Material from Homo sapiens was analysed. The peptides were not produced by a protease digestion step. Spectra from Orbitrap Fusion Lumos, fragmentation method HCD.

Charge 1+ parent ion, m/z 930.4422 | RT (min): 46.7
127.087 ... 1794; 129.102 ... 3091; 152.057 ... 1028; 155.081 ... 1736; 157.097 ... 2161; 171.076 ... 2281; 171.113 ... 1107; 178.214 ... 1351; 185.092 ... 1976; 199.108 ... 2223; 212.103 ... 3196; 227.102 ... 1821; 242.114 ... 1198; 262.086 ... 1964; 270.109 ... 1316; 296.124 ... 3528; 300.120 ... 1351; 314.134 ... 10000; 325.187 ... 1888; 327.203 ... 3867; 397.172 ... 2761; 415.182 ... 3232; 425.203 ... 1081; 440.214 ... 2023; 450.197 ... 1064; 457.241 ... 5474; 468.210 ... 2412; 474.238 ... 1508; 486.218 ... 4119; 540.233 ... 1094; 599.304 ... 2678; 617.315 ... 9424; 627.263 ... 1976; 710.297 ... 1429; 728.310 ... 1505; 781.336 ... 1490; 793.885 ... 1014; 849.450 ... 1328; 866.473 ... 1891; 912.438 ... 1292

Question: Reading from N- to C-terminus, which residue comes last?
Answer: Leucine or isoleucine (L/I).

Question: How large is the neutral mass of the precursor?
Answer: The expression (m/z − 1.00728) × 1 evaluates to 929.435 Da.

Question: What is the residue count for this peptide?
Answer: The peptide has 9 residues.

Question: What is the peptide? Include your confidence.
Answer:
1) SPEPTDTAL - almost certain, 98%

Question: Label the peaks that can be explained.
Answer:
y6 617.315
b2 185.092
b3 314.134
b6 627.263
b7 728.310
y6-H2O 599.304
b7-H2O 710.297
b8-H2O 781.336
a2 157.097
precursor-H2O 912.438
internal PTDT 415.182
internal PEPT 425.203
internal PTDTA 486.218
internal PEPTD 540.233

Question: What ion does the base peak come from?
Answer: m/z 314.134 is b3: the first 3 residues (SPE), charge 1+.

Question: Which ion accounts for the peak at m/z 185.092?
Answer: m/z 185.092 is assigned as b2, that is, the first 2 residues (SP), charge 1+.